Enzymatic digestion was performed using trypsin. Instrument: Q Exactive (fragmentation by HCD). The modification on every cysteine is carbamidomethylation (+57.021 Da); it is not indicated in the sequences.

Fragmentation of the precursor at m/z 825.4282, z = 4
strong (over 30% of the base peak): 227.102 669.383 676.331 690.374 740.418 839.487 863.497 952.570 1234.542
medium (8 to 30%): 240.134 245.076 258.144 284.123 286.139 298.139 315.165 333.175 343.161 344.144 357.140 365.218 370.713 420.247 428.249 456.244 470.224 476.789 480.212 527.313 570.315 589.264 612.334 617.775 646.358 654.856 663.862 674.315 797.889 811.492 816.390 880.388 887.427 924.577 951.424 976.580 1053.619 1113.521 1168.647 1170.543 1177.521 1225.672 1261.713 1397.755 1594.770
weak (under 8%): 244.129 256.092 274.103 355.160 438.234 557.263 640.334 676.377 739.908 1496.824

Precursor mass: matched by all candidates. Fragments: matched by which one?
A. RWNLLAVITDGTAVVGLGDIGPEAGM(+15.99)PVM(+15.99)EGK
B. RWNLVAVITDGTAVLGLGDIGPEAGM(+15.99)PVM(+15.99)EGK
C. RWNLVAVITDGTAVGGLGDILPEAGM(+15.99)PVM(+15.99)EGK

Select B (RWNLVAVITDGTAVLGLGDIGPEAGM(+15.99)PVM(+15.99)EGK).

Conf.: near certain, 99%
What each peak is:
227.102  int(PE)
256.092  int(TDG-H2O)
274.103  int(TDG)
284.123  int(GPE)
286.139  int(LGD)
298.139  int(PEA)
315.165  y3-H2O
333.175  y3
343.161  int(GLGD)
355.160  int(GPEA)
370.713  b6(2+)
420.247  b7(2+)
476.789  b8(2+)
480.212  y4
527.313  b9(2+)
557.263  y11-CH4SO(2+)
570.315  b4
589.264  y11(2+)
612.334  y6-CH4SO
617.775  y12(2+)
654.856  b12-H2O(2+)
663.862  b12(2+)
669.383  b5
674.315  y13(2+)
676.331  y6
690.374  b13-H2O(2+)
739.908  b14-H2O(2+)
740.418  b6
811.492  a7
816.390  y8-CH4SO
839.487  b7
880.388  y8
887.427  y9-CH4SO
924.577  a8
951.424  y9
952.570  b8
1053.619  b9
1113.521  y11-CH4SO
1168.647  b10
1170.543  y12-CH4SO
1177.521  y11
1225.672  b11
1234.542  y12
1397.755  b13
1496.824  b14